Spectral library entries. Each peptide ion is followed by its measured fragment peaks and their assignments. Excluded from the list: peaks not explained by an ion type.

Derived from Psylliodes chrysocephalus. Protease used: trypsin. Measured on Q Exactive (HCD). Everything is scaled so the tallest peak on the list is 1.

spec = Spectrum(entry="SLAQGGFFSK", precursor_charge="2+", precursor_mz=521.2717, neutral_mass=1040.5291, peak_list={
    84.045: (0.04, "immonium Q-NH3"),
    84.081: (0.08, "immonium K-NH3"),
    86.097: (0.60, "immonium L/I"),
    101.071: (0.08, "immonium Q"),
    120.081: (0.22, "immonium F"),
    129.102: (0.15, "y1-H2O"),
    130.086: (0.06, "y1-NH3"),
    147.113: (0.14, "y1"),
    157.134: (0.02, "internal LA-CO"),
    158.092: (0.05, "internal QG-CO"),
    173.128: (1.00, "a2"),
    185.128: (0.02, "internal LA"),
    186.087: (0.05, "internal QG"),
    200.104: (0.08, "internal AQ"),
    201.123: (0.46, "b2"),
    217.118: (0.06, "y2-NH3"),
    234.146: (0.07, "y2"),
    262.120: (0.06, "internal GGF"),
    272.160: (0.09, "b3"),
    376.689: (0.03, "y7-H2O^2+"),
    381.213: (0.08, "y3"),
    390.178: (0.06, "internal QGGF"),
    412.700: (0.02, "y8-NH3^2+"),
    512.760: (0.12, "p-NH3^2+"),
    585.302: (0.04, "y5"),
    642.324: (0.26, "y6"),
    752.371: (0.02, "y7-H2O"),
    753.354: (0.09, "y7-NH3"),
    770.380: (0.08, "y7"),
    841.421: (0.24, "y8")
})
Confidence in the match: very high

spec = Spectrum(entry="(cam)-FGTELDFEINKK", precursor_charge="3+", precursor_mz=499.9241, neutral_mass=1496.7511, peak_list={
    120.081: (1.00, "immonium F"),
    129.102: (0.32, "y1-H2O"),
    130.086: (0.13, "y1-NH3"),
    147.113: (0.26, "y1"),
    177.102: (0.69, "a1"),
    262.117: (0.08, "b2"),
    275.207: (0.05, "y2"),
    389.250: (0.14, "y3"),
    389.726: (0.11, "y6^2+"),
    492.209: (0.09, "b4"),
    502.334: (0.16, "y4"),
    618.826: (0.05, "y10^2+"),
    631.379: (0.14, "y5"),
    638.328: (0.06, "y11-H2O^2+"),
    647.341: (0.12, "y11^2+"),
    720.320: (0.07, "b6"),
    778.449: (0.10, "y6"),
    893.472: (0.14, "y7"),
    1006.550: (0.06, "y8")
})
Confidence in the match: high